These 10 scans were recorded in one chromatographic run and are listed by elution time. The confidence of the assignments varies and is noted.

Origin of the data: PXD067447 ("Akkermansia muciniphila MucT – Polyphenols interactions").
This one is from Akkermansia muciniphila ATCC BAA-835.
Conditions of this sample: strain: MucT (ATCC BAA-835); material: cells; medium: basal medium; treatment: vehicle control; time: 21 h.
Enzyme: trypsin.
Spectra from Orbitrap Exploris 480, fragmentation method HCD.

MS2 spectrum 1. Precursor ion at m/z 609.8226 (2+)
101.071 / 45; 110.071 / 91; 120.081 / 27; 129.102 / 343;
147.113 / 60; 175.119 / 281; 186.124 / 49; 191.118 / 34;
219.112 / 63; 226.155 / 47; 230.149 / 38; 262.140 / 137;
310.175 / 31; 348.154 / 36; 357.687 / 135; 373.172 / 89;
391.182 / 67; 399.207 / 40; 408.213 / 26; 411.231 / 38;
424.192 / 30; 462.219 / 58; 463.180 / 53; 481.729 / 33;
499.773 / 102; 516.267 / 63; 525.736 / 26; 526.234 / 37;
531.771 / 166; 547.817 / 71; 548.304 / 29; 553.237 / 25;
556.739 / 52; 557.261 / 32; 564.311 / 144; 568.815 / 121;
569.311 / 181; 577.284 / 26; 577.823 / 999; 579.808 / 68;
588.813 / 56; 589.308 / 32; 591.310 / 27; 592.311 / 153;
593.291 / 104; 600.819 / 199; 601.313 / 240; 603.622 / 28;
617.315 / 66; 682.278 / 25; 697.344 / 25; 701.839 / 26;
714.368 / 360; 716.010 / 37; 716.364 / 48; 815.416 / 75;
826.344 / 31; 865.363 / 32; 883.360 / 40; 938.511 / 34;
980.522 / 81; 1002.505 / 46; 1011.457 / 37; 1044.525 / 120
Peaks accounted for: 175.119 y1, 1044.525 b9, 980.522 b9-64, 577.823 prec-64^2, 600.819 prec-18^2, 601.313 prec-17^2
Suggested sequence: M(ox)RIEEAAARR - 60%

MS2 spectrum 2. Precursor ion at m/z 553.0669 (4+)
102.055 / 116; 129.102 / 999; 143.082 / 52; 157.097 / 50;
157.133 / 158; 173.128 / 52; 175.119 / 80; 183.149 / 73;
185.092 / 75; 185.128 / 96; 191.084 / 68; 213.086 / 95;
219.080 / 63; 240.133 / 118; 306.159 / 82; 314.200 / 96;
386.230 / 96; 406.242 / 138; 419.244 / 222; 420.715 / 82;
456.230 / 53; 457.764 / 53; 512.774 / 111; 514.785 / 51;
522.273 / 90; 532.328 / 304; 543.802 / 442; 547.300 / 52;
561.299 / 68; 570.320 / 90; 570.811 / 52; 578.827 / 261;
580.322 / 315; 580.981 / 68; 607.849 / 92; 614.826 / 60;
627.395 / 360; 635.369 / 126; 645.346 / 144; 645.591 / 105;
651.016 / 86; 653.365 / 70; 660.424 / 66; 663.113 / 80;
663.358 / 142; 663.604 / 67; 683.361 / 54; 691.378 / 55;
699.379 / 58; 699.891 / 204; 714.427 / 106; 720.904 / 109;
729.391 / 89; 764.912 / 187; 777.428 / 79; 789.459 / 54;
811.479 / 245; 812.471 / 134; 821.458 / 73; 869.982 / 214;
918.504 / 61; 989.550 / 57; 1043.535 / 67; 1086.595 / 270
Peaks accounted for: 627.395 y5, 314.200 y5^2, 714.427 y6, 811.479 y7, 406.242 y7^2, 457.764 b8^2, 578.827 b10^2, 635.369 b11^2, 699.891 b12^2, 129.102 y1-18, 570.320 b10-17^2, 691.378 b12-17^2, 102.055 Imm-E
Suggested sequence: KLALVHDHIEIEPSPIRNK - 90%
Mods: none
Share of listed intensity explained: 34%
Organism: Akkermansia muciniphila
Probably co-isolated: LAKEQNKPDPLANEKPAEEKLLMR, 5+, precursor 553.30. Ions: 175.119 y1, 185.128 b2, 306.159 y2, 419.244 y3, 532.328 y4, 660.424 y5, 789.459 y6, 918.504 y7, 989.550 y8, 1086.595 y9

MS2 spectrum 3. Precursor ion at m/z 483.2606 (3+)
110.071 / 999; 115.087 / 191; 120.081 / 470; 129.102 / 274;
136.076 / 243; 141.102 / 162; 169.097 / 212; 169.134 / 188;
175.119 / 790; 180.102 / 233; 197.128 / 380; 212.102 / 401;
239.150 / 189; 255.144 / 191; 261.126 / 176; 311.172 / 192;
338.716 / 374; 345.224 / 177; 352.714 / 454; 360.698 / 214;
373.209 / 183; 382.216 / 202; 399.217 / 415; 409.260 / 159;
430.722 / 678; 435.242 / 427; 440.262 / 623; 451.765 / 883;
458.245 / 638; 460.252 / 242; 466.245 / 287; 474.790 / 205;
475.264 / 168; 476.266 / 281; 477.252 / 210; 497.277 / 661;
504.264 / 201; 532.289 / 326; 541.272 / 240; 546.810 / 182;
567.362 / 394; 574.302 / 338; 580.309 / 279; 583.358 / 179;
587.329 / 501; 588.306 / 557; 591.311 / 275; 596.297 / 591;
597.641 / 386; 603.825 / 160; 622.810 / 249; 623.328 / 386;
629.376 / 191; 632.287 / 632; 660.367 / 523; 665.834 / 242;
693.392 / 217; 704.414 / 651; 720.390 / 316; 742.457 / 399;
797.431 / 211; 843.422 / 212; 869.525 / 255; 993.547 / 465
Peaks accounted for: 175.119 y1, 460.252 y4, 660.367 y6, 797.431 y7, 399.217 y7^2, 993.547 y9, 497.277 y9^2, 546.810 y10^2, 435.242 y12^3, 477.252 prec-18^3, 311.172 int. PNV, 110.071 Imm-H
Suggested sequence: GSPNVPVHSIIGDR - 99%
Mods: none
Share of listed intensity explained: 24%
Organism: Akkermansia muciniphila

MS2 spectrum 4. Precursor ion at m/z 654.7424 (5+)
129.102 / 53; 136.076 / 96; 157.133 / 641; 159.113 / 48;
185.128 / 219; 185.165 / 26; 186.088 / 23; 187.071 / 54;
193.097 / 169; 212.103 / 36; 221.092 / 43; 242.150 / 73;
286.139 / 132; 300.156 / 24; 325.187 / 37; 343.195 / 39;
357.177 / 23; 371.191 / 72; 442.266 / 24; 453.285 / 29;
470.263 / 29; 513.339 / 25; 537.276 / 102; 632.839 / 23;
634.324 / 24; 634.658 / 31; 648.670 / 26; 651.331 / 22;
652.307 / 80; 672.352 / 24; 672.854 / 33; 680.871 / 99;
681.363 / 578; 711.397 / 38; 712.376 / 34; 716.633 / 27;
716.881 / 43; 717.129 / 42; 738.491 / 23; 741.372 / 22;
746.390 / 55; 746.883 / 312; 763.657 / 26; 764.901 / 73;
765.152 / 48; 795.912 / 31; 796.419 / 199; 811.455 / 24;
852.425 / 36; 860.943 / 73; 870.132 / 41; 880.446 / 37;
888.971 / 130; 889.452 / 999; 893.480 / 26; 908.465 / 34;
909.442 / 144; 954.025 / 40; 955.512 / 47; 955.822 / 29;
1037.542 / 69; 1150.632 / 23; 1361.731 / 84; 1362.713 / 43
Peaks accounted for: 513.339 y5, 738.491 y7, 711.397 y13^2, 811.455 y15^2, 954.025 y18^2, 893.480 y26^3, 221.092 b2, 129.102 y1-18, 193.097 a2, 651.331 prec-17^5, 136.076 Imm-Y
Suggested sequence: GYSVNAASEGKDALGEVTVHVDFGQPKPIVGK - 60%

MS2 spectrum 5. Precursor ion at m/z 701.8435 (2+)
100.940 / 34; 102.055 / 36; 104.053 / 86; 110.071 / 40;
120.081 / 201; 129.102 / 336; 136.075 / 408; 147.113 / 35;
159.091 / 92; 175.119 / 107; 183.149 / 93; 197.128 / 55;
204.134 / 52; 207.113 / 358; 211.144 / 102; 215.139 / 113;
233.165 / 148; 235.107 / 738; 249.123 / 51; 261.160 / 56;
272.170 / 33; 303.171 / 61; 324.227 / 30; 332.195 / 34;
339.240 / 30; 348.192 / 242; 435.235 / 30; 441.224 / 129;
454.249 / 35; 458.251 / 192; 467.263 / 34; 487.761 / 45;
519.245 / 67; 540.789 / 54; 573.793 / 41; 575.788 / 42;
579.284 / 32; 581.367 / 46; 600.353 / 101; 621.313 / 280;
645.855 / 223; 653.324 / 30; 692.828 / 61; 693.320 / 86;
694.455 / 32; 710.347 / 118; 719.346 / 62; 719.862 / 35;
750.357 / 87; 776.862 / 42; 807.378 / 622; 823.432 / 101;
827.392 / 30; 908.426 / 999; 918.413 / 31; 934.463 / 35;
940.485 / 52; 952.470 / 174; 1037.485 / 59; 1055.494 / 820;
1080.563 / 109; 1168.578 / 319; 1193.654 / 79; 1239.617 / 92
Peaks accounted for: 175.119 y1, 458.251 y3, 621.313 y4, 750.357 y5, 807.378 y6, 908.426 y7, 1055.494 y8, 1168.578 y9, 1239.617 y10, 235.107 b2, 348.192 b3, 653.324 b6, 441.224 y3-17, 1037.485 y8-18, 519.245 y8-18^2, 575.788 y9-18^2, 207.113 a2, 233.165 int. LF-28, 249.123 int. FT, 261.160 int. LF, 332.195 int. ALF, 102.055 Imm-E, 120.081 Imm-F, 136.075 Imm-Y, 159.091 Imm-W
Suggested sequence: YALFTGEYPWR - 99%
Mods: none
Share of listed intensity explained: 69%
Organism: Akkermansia muciniphila

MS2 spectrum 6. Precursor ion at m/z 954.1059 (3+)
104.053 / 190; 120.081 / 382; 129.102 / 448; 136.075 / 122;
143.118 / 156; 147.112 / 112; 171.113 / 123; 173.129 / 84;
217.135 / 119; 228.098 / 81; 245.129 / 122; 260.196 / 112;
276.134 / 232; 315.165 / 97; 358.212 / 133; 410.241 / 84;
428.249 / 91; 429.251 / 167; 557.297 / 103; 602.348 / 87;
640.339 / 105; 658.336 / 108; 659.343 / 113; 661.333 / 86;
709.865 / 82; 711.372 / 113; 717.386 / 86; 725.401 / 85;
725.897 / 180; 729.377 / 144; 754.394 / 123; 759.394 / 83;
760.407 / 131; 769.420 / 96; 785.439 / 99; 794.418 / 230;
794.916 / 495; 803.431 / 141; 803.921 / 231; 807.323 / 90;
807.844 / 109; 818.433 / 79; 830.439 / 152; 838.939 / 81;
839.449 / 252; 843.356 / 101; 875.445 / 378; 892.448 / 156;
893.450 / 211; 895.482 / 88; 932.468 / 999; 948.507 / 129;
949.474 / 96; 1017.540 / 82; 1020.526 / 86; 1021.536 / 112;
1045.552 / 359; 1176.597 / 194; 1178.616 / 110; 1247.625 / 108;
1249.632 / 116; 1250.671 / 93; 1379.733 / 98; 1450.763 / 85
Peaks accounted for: 147.112 y1, 260.196 y2, 602.348 y5, 717.386 y6, 818.433 y7, 875.445 y8, 932.468 y9, 1045.552 y10, 1176.597 y11, 1247.625 y12, 276.134 b3, 129.102 y1-18, 104.053 Imm-M, 120.081 Imm-F
Suggested sequence: GAFMEEACNATKGTMAAMIGGTDENVIK - 90%
Mods: none
Share of listed intensity explained: 37%
Organism: Akkermansia muciniphila

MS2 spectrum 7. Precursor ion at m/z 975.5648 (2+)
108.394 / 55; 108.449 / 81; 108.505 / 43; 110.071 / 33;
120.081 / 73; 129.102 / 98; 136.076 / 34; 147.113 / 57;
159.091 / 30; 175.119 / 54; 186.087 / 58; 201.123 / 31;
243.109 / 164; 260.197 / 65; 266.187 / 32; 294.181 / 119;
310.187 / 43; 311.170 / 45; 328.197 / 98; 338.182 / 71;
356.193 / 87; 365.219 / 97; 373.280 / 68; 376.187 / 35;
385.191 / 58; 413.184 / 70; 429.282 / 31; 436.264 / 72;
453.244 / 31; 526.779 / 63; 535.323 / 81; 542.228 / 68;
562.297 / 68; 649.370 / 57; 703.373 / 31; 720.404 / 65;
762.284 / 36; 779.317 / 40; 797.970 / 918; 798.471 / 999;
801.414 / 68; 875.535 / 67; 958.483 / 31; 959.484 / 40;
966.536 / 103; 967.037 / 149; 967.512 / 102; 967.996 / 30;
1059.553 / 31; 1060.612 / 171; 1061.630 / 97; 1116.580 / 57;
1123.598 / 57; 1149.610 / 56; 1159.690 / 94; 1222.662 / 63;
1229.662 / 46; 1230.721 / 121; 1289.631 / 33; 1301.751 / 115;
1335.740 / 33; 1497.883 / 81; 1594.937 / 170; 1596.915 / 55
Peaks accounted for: 147.113 y1, 260.197 y2, 373.280 y3, 875.535 y9, 1060.612 y11, 1159.690 y12, 1230.721 y13, 1301.751 y14, 1497.883 y16, 1594.937 y17, 797.970 y17^2, 186.087 b2, 243.109 b3, 356.193 b4, 453.244 b5, 649.370 b7, 720.404 b8, 129.102 y1-18, 338.182 b4-18, 703.373 b8-17, 328.197 a4, 294.181 int. PPV, 365.219 int. GLPP, 535.323 int. PPVAAV, 120.081 Imm-F, 798.471 y17^2 M+1
Suggested sequence: QGGLPPVAAVGQGFGAAVLLK - 99%
Mods: none
Share of listed intensity explained: 66%
Organism: Akkermansia muciniphila

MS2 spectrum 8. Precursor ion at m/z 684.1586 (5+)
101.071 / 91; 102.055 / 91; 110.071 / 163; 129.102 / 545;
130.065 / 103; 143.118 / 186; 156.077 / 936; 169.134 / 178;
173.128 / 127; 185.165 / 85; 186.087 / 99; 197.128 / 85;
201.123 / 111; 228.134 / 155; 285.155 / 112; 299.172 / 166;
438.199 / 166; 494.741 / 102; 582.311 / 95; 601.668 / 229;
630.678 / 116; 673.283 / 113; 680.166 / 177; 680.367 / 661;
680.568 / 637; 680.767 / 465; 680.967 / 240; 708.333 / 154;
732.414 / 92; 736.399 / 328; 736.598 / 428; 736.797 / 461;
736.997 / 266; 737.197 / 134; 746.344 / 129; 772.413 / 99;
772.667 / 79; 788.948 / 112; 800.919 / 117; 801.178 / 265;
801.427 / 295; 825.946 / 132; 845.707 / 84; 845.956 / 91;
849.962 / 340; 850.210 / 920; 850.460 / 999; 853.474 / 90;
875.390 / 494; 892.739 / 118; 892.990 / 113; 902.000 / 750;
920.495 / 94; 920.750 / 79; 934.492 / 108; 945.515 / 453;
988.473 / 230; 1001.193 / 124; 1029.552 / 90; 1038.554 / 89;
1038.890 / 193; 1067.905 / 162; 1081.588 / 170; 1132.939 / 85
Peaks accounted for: 746.344 b7, 875.390 b8, 438.199 b8^2, 988.473 b9, 494.741 b9^2, 129.102 y1-18, 101.071 Imm-Q, 102.055 Imm-E
Suggested sequence: TTKDGGWEIVQGLPVDAFSREKIDATVNELK - 60%

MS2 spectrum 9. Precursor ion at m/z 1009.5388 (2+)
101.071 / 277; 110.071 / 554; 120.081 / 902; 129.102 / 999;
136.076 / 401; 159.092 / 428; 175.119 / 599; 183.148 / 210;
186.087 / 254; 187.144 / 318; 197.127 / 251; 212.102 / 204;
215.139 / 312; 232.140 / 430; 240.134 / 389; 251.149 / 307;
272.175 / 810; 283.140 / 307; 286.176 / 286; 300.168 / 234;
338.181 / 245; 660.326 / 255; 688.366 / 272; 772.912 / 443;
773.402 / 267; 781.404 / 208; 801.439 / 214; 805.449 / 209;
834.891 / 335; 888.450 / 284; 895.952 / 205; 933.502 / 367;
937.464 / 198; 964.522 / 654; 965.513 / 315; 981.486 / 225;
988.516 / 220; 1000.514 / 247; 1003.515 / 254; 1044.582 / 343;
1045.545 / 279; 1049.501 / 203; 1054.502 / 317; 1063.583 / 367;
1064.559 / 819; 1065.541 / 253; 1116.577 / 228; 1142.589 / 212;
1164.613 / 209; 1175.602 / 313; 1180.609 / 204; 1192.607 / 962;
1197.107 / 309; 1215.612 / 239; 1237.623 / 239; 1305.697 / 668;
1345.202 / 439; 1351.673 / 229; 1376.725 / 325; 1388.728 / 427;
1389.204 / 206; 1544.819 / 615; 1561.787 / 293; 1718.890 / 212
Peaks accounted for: 175.119 y1, 805.449 y7, 933.502 y8, 1064.559 y9, 1192.607 y10, 1305.697 y11, 1376.725 y12, 1544.819 y14, 772.912 y14^2, 1718.890 y16, 300.168 b2, 1175.602 y10-17, 937.464 b9-17, 272.175 a2, 1000.514 prec-18^2, 240.134 int. PAA, 101.071 Imm-Q, 120.081 Imm-F, 159.092 Imm-W
Suggested sequence: WLSSPAALQMQADFIIAR - 90%
Mods: none
Share of listed intensity explained: 40%
Organism: Akkermansia muciniphila

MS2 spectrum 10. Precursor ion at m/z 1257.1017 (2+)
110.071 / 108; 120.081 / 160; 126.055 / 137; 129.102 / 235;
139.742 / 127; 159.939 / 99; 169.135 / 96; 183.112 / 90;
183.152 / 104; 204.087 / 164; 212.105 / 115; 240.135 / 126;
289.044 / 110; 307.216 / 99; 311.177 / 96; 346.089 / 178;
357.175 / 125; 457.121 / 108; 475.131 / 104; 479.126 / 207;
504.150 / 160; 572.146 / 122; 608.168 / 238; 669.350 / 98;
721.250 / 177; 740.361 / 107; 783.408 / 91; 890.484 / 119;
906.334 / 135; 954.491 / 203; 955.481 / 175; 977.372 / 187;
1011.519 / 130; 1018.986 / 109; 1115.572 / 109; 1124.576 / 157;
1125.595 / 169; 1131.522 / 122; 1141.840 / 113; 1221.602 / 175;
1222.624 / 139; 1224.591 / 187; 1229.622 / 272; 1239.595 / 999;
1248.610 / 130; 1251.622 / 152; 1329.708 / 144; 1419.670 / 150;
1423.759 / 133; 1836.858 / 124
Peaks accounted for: 479.126 y4, 608.168 y5, 721.250 y6, 906.334 y8, 977.372 y9, 954.491 b9, 1011.519 b10, 1124.576 b11, 1423.759 b14, 346.089 y3-18, 357.175 int. NIE, 475.131 int. EDDD
Suggested sequence: LGLEEESPVGLADLIAANIEDDDD - 90%
Mods: none
Share of listed intensity explained: 25%
Organism: Akkermansia muciniphila